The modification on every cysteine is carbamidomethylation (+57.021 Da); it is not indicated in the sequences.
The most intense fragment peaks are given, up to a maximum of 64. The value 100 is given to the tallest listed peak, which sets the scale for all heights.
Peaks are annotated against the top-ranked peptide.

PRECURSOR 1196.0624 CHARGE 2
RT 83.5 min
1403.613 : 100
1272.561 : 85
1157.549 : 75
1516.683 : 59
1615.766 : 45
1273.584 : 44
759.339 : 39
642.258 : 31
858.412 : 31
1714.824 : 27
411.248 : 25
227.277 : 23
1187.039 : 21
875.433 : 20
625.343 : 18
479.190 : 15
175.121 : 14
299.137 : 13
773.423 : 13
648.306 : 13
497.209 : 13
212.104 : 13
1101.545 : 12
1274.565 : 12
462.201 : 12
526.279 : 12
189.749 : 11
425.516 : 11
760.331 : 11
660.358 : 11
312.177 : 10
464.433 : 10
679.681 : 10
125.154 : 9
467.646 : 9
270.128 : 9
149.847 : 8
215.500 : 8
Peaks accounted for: 175.121 (y1); 212.104 (internal-PN); 299.137 (internal-SPN); 312.177 (y2); 411.248 (y3); 462.201 (internal-PNSY); 526.279 (y4); 625.343 (y5); 759.339 (b7-NH3); 858.412 (b8-NH3); 875.433 (b8); 1101.545 (b10-H2O); 1157.549 (y10); 1187.039 (precursor-H2O²⁺); 1272.561 (y11); 1273.584 (b12-H2O); 1274.565 (b12-NH3); 1403.613 (y12); 1516.683 (y13); 1615.766 (y14); 1714.824 (y15)
Plausible peptides:
  QSPNSYVVIMN[Deamidated]GSCVEVDVHR 99%
Molecular formula: C100H159N29O35S2
Precursor error: +4.5 ppm
Matched intensity: 76%
Cleavages seen: 11 of 20
Order taken from the database: Q1-Y6, G12-E16

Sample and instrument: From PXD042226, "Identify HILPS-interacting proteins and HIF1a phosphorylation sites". Sampled organism(s): Homo sapiens. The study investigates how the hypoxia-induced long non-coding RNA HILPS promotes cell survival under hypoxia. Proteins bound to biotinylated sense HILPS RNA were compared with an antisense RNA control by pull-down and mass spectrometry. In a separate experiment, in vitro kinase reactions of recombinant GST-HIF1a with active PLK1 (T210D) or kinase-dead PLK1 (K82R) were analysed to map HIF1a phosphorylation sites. Sample details: material: RNA pull-down eluate; treatment: bait: biotinylated antisense HILPS RNA (control). Protease for the digest: trypsin. Instrument: Q Exactive; fragmentation: HCD.